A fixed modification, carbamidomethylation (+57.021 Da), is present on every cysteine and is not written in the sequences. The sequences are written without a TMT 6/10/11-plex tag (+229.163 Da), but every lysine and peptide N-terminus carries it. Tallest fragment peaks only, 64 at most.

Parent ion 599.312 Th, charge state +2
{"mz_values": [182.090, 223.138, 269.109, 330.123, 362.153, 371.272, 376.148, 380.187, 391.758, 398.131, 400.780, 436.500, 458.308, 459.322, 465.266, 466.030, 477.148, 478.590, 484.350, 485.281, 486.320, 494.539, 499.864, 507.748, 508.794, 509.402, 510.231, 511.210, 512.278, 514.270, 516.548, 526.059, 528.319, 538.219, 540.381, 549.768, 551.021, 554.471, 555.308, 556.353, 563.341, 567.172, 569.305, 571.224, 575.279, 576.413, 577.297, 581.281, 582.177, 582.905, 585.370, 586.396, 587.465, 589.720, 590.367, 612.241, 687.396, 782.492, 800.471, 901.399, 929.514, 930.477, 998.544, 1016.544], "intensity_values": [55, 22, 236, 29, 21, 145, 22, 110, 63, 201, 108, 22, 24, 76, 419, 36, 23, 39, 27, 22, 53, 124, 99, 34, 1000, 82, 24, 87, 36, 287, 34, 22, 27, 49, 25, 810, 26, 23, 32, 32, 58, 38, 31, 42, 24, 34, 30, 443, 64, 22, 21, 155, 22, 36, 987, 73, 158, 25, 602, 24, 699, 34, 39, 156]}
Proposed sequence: DLGATIESY, probability 99%
Matched intensity: 18%
Bond coverage: 3 of 8
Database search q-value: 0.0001
Precursor neutral mass: 1196.609 Da
Specificity: one end was not made by the enzyme
Peak labels:
b(7)	929.51
b(6)	800.47
b(8)	1016.54
b(8)-H2O	998.54

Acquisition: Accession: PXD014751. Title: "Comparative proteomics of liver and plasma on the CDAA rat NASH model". This one is from Rattus norvegicus. Conditions of this sample: strain: Han Wistar (RjHan:WI); time: 12 weeks on diet; diet: CDAA and CSAA animals mixed in one TMT plex. Proteins were proteolysed with trypsin. Instrument used: Orbitrap Fusion Lumos. Fragmentation used: CID.